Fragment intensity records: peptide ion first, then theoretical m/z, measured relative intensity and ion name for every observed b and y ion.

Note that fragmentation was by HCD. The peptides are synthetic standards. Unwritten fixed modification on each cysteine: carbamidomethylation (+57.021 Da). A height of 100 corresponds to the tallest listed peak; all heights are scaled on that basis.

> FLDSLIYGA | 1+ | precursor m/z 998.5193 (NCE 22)
(310.140; 4) y3
(376.187; 7) b3
(423.224; 7) y4
(463.219; 15) b4
(536.308; 3) y5
(576.303; 76) b5
(689.387; 100) b6
(852.450; 59) b7
(909.472; 20) b8

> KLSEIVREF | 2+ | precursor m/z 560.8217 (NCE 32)
(166.086; 4) y1
(242.186; 7) b2
(329.218; 2) b3
(413.761; 1) b7++
(451.230; 5) y3
(458.261; 1) b4
(478.282; 3) b8++
(550.298; 9) y4
(571.345; 1) b5
(663.382; 14) y5
(792.425; 11) y6
(879.457; 100) y7
(992.541; 49) y8

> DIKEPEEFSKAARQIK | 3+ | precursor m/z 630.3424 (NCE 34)
(147.113; 22) y1
(229.118; 8) b2
(260.197; 8) y2
(343.719; 1) y6++
(357.213; 3) b3
(388.255; 2) y3
(407.767; 3) y7++
(451.283; 5) y8++
(486.256; 19) b4
(524.817; 7) y9++
(544.357; 4) y4
(589.338; 11) y10++
(615.394; 7) y5
(653.859; 7) y11++
(686.431; 26) y6
(702.386; 100) y12++
(712.351; 2) b6
(766.907; 27) y13++
(814.526; 9) y7
(830.954; 20) y14++
(841.394; 2) b7
(901.558; 14) y8
(1048.626; 7) y9
(1177.669; 3) y10
(1306.711; 1) y11

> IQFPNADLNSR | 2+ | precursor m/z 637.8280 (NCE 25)
(242.150; 84) b2
(262.151; 1) y2
(376.194; 2) y3
(389.218; 28) b3
(443.723; 18) y8++
(489.278; 4) y4
(517.257; 55) y9++
(581.286; 3) y10++
(604.305; 5) y5
(675.342; 3) y6
(789.385; 6) y7
(886.438; 100) y8
(1033.506; 66) y9

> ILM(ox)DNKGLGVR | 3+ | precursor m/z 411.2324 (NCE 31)
(175.119; 18) y1
(227.175; 10) b2
(315.208; 5) y6++
(331.209; 41) y3
(372.230; 19) y7++
(429.743; 11) y8++
(444.293; 21) y4
(501.314; 100) y5
(503.261; 44) y9++
(559.803; 38) y10++
(629.409; 27) y6
(743.452; 27) y7
(858.479; 44) y8

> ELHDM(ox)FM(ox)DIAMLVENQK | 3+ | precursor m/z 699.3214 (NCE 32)
(147.113; 29) y1
(243.134; 7) b2
(275.171; 6) y2
(380.193; 4) b3
(389.214; 41) y3
(468.683; 12) b7++
(495.220; 4) b4
(518.257; 46) y4
(526.197; 54) b8++
(582.739; 16) b9++
(617.325; 100) y5
(730.409; 80) y6
(789.324; 17) b6
(861.450; 69) y7
(932.487; 84) y8
(936.359; 6) b7
(1045.571; 6) y9
(1051.386; 61) b8
(1164.470; 7) b9
(1235.507; 22) b10
(1366.548; 6) b11

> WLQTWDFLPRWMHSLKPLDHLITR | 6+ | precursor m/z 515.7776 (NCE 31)
(175.119; 18) y1
(251.671; 3) y4++
(276.167; 23) y2
(300.171; 35) b2
(320.200; 40) y5++
(322.191; 3) y8+++
(377.714; 9) y6++
(389.251; 86) y3
(428.229; 18) b3
(431.594; 6) y11+++
(434.256; 5) y7++
(477.281; 16) y12+++
(482.782; 83) y8++
(502.335; 63) y4
(546.830; 23) y9++
(603.372; 5) y10++
(635.021; 2) y15+++
(639.394; 46) y5
(646.888; 27) y11++
(667.372; 100) y16+++
(705.067; 24) y17+++
(709.365; 2) b16+++
(715.417; 10) y12++
(754.089; 15) y18+++
(754.421; 34) y6
(792.432; 24) y19+++
(867.505; 7) y7
(964.557; 67) y8
(968.522; 2) y23+++
(1092.652; 6) y9

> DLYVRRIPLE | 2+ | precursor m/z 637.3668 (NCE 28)
(148.060; 7) y1
(229.118; 6) b2
(261.145; 3) y2
(358.197; 16) y3
(392.182; 4) b3
(402.230; 6) b6++
(441.780; 2) y7++
(458.772; 6) b7++
(471.281; 2) y4
(523.311; 5) y8++
(563.840; 8) b9++
(579.853; 100) y9++
(647.351; 1) b5
(803.452; 2) b6